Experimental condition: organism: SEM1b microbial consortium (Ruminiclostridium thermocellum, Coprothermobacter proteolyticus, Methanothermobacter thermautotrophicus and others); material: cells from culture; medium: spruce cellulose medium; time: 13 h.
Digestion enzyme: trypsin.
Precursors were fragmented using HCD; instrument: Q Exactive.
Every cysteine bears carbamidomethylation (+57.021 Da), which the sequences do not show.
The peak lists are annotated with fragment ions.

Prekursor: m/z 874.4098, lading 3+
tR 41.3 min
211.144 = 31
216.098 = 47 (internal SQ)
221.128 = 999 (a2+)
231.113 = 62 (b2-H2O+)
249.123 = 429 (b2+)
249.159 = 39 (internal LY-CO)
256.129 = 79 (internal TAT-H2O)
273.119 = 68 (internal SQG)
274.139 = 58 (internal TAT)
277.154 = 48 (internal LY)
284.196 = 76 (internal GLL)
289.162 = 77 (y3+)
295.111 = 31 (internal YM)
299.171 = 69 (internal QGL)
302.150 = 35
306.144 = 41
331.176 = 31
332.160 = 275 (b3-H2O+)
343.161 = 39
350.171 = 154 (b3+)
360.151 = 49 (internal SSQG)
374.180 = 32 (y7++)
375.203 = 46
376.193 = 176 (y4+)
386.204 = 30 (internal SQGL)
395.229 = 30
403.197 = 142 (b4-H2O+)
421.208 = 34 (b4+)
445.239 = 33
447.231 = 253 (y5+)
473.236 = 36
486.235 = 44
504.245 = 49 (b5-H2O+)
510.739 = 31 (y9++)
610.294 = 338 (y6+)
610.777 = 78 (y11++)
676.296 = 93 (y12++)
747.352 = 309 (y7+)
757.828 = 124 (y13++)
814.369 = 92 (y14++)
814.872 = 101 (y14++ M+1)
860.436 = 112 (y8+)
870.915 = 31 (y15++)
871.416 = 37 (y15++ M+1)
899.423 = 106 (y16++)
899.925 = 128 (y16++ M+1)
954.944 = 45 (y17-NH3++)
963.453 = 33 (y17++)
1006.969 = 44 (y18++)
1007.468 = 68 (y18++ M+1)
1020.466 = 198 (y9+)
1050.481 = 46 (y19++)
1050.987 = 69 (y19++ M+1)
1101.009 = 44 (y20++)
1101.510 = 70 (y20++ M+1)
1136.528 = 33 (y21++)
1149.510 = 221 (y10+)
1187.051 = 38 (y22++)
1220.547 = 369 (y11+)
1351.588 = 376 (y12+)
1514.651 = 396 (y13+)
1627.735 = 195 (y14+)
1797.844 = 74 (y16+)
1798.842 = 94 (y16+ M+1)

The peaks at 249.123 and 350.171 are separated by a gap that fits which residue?
The separation is 101.048, consistent with threonine (T) at residue mass 101.048.

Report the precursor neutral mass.
2620.208 Da, i.e. (m/z − 1.00728) × 3.

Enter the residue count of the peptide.
Residue count: 24.

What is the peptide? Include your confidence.
TFTATSSQGLLYMAECLHYASGGR (0.99)

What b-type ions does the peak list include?
b2, b3 and b4.

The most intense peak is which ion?
Identity of m/z 221.128: a2+ - the first 2 residues (TF), charge 1+, minus CO.